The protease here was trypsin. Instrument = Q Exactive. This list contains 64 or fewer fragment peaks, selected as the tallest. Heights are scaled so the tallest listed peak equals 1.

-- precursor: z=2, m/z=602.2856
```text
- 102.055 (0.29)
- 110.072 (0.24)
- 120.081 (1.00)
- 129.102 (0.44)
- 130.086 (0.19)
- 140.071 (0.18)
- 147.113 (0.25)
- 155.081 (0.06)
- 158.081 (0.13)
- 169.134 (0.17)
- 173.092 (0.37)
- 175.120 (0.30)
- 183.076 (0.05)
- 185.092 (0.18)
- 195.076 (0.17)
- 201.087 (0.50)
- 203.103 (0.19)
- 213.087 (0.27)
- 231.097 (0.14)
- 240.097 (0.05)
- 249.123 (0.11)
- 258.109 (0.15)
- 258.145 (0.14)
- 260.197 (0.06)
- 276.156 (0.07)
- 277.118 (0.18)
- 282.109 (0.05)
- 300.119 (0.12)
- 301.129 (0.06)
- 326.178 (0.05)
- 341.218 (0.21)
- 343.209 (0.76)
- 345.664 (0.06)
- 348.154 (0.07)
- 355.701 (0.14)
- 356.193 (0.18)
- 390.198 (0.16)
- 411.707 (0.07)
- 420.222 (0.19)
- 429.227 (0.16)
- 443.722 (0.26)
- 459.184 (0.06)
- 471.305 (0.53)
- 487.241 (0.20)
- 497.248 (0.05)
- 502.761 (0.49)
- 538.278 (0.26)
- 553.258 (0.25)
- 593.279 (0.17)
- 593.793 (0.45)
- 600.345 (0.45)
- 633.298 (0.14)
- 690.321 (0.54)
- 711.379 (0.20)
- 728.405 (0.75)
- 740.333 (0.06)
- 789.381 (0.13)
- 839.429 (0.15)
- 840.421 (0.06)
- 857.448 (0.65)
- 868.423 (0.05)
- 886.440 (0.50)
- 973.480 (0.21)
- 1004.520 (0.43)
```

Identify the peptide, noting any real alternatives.
#1 ETSPVHYNEK, 99%

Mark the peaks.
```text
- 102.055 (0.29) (a1)
- 110.072 (0.24) (imm(H))
- 120.081 (1.00) (unknown)
- 129.102 (0.44) (y1-H2O)
- 130.086 (0.19) (y1-NH3)
- 140.071 (0.18) (unknown)
- 147.113 (0.25) (y1)
- 155.081 (0.06) (unknown)
- 158.081 (0.13) (unknown)
- 169.134 (0.17) (unknown)
- 173.092 (0.37) (unknown)
- 175.120 (0.30) (unknown)
- 183.076 (0.05) (unknown)
- 185.092 (0.18) (unknown)
- 195.076 (0.17) (unknown)
- 201.087 (0.50) (unknown)
- 203.103 (0.19) (a2)
- 213.087 (0.27) (b2-H2O)
- 231.097 (0.14) (b2)
- 240.097 (0.05) (unknown)
- 249.123 (0.11) (unknown)
- 258.109 (0.15) (unknown)
- 258.145 (0.14) (y2-H2O)
- 260.197 (0.06) (unknown)
- 276.156 (0.07) (y2)
- 277.118 (0.18) (unknown)
- 282.109 (0.05) (unknown)
- 300.119 (0.12) (b3-H2O)
- 301.129 (0.06) (unknown)
- 326.178 (0.05) (unknown)
- 341.218 (0.21) (unknown)
- 343.209 (0.76) (unknown)
- 345.664 (0.06) (y5++)
- 348.154 (0.07) (unknown)
- 355.701 (0.14) (unknown)
- 356.193 (0.18) (unknown)
- 390.198 (0.16) (y3)
- 411.707 (0.07) (unknown)
- 420.222 (0.19) (unknown)
- 429.227 (0.16) (unknown)
- 443.722 (0.26) (y7++)
- 459.184 (0.06) (unknown)
- 471.305 (0.53) (unknown)
- 487.241 (0.20) (y8++)
- 497.248 (0.05) (internal PVHY)
- 502.761 (0.49) (unknown)
- 538.278 (0.26) (unknown)
- 553.258 (0.25) (y4)
- 593.279 (0.17) (p-H2O++)
- 593.793 (0.45) (unknown)
- 600.345 (0.45) (unknown)
- 633.298 (0.14) (b6-H2O)
- 690.321 (0.54) (y5)
- 711.379 (0.20) (unknown)
- 728.405 (0.75) (unknown)
- 740.333 (0.06) (internal PVHYNE)
- 789.381 (0.13) (y6)
- 839.429 (0.15) (unknown)
- 840.421 (0.06) (unknown)
- 857.448 (0.65) (unknown)
- 868.423 (0.05) (y7-H2O)
- 886.440 (0.50) (y7)
- 973.480 (0.21) (y8)
- 1004.520 (0.43) (unknown)
```

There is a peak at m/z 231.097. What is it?
The ion b2 gives the peak at m/z 231.097; it corresponds to the first 2 residues (ET), charge 1+.

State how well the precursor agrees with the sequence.
-0.1 ppm, based on a calculated m/z of 602.2857.